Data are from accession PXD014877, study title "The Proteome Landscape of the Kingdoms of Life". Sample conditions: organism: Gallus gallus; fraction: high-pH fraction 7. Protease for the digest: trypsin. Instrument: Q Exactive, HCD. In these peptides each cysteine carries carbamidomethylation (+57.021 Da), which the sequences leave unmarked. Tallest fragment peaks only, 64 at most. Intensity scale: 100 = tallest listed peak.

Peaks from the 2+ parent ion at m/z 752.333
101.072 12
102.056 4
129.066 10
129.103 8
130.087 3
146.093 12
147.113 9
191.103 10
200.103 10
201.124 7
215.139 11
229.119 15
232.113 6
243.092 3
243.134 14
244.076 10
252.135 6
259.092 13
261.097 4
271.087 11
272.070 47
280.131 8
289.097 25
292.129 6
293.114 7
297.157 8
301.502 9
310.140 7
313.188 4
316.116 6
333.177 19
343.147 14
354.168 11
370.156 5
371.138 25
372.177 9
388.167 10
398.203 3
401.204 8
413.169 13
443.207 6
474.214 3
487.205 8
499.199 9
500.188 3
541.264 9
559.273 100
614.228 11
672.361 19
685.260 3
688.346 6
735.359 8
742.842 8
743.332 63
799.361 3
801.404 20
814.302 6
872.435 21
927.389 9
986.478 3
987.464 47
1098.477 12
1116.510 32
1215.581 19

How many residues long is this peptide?
13 amino acid residues.

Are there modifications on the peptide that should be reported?
The answer is yes: deamidation on N5.

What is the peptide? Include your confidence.
1. QCVEN(deam)AELPEGEK, near certain, 99%

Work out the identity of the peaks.
101.072 a1; 102.056 imm E; 129.103 y1-H2O; 130.087 y1-NH3; 147.113 y1; 201.124 int VE-CO; 215.139 int EL-CO; 229.119 int VE; 243.134 int EL; 271.087 b2-H2O; 272.070 b2-NH3; 289.097 b2; 316.116 int EN(deam)A; 333.177 y3; 370.156 b3-H2O; 371.138 b3-NH3; 388.167 b3; 401.204 y7++; 413.169 int PEGE; 499.199 b4-H2O; 500.188 b4-NH3; 541.264 y5-H2O; 559.273 y5; 614.228 b5-H2O; 672.361 y6; 685.260 b6-H2O; 743.332 p-H2O++; 801.404 y7; 814.302 b7-H2O; 872.435 y8; 927.389 b8-H2O; 987.464 y9; 1116.510 y10; 1215.581 y11

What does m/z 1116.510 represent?
Ion: y10. m/z: 1116.510. Corresponds to the last 10 residues (ENAELPEGEK), charge 1+.

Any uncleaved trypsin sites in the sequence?
None present.

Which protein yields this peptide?
26S proteasome non-ATPase regulatory subunit 1 (PSMD1, Q5F418, Gallus gallus), residues 111 to 123.